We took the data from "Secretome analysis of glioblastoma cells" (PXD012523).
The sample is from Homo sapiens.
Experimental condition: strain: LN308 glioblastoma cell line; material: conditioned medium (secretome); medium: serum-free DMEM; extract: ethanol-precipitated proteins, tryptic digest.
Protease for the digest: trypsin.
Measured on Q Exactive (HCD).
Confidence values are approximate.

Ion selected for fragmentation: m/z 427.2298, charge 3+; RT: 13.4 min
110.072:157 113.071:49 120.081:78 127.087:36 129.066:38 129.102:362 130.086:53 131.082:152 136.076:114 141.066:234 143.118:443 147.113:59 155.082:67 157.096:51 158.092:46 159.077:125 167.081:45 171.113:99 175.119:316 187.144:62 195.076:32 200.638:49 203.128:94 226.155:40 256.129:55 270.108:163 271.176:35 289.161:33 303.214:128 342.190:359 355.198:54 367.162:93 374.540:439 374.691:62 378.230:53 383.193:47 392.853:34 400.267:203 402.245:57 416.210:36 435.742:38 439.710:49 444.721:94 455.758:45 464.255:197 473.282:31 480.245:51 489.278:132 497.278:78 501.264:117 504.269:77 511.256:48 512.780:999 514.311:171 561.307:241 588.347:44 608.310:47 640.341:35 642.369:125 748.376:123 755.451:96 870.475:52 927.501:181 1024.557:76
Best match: ASPPGDLQNPKR
Confidence: near certain
Mods: none | Elemental formula: C54H90N18O18 | Mass error: -0.4 ppm | Explained intensity: 64% | Backbone bonds with an ion: 10 of 11 | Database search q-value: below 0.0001 | From protein: DNA fragmentation factor subunit alpha (DFFA, O00273) | Residues: 314-325 | Species: Homo sapiens | Observed mass: 1278.668 Da
Peak assignments:
110.072 157 unassigned
113.071 49 unassigned
120.081 78 unassigned
127.087 36 int PG-CO
129.066 38 unassigned
129.102 362 unassigned
130.086 53 unassigned
131.082 152 a2
136.076 114 unassigned
141.066 234 b2-H2O
143.118 443 unassigned
147.113 59 unassigned
155.082 67 int PG
157.096 51 unassigned
158.092 46 y1-NH3
159.077 125 b2
167.081 45 unassigned
171.113 99 unassigned
175.119 316 y1
187.144 62 unassigned
195.076 32 unassigned
200.638 49 y3++
203.128 94 unassigned
226.155 40 int PK
256.129 55 b3
270.108 163 int PGD
271.176 35 unassigned
289.161 33 unassigned
303.214 128 y2
342.190 359 y9+++
355.198 54 unassigned
367.162 93 int PPGD
374.540 439 y10+++
374.691 62 unassigned
378.230 53 y6++
383.193 47 int PGDL
392.853 34 unassigned
400.267 203 y3
402.245 57 unassigned
416.210 36 unassigned
435.742 38 y7++
439.710 49 unassigned
444.721 94 unassigned
455.758 45 unassigned
464.255 197 y8++
473.282 31 unassigned
480.245 51 int PPGDL
489.278 132 unassigned
497.278 78 y4-NH3
501.264 117 unassigned
504.269 77 y9-NH3++
511.256 48 unassigned
512.780 999 y9++
514.311 171 y4
561.307 241 y10++
588.347 44 unassigned
608.310 47 unassigned
640.341 35 precursor++
642.369 125 y5
748.376 123 unassigned
755.451 96 y6
870.475 52 y7
927.501 181 y8
1024.557 76 y9